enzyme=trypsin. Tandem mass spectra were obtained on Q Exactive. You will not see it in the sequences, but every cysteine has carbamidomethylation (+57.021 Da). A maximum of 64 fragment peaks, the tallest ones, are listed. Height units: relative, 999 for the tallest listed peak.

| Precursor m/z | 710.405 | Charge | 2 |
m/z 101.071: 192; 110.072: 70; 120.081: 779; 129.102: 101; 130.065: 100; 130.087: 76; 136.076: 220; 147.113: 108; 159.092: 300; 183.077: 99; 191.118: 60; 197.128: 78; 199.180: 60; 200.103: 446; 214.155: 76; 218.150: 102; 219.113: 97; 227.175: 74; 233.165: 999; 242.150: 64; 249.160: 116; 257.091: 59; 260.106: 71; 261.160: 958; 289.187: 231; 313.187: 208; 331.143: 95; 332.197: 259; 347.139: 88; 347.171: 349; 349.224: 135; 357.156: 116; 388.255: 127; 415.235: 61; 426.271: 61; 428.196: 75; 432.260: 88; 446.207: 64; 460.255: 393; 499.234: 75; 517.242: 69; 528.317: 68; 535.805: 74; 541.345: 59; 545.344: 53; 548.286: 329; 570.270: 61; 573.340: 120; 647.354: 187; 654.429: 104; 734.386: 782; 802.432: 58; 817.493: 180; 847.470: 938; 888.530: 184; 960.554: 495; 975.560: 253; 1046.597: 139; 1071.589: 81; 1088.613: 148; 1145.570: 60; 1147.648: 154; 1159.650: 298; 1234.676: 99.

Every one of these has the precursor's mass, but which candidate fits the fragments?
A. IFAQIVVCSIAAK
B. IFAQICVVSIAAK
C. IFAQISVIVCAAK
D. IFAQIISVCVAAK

D, i.e. IFAQIISVCVAAK.

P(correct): 99%
Identified fragments: 147.113 = y1, 218.150 = y2, 289.187 = y3, 388.255 = y4, 548.286 = y5, 647.354 = y6, 734.386 = y7, 847.470 = y8, 960.554 = y9, 1088.613 = y10, 1159.650 = y11, 261.160 = b2, 332.197 = b3, 460.255 = b4, 573.340 = b5, 129.102 = y1-H2O, 130.087 = y1-NH3, 415.235 = y8-H2O 2+, 1071.589 = y10-NH3, 535.805 = y10-H2O 2+, 233.165 = a2, 432.260 = a4, 545.344 = a5, 191.118 = int FA-CO, 199.180 = int II-CO, 200.103 = int AQ, 214.155 = int QI-CO, 219.113 = int FA, 227.175 = int II, 242.150 = int QI, 260.106 = int VC, 313.187 = int AQI, 331.143 = int CVA, 347.139 = int SVC, 347.171 = int FAQ, 426.271 = int AQII, 446.207 = int SVCV, 101.071 = imm. Q, 120.081 = imm. F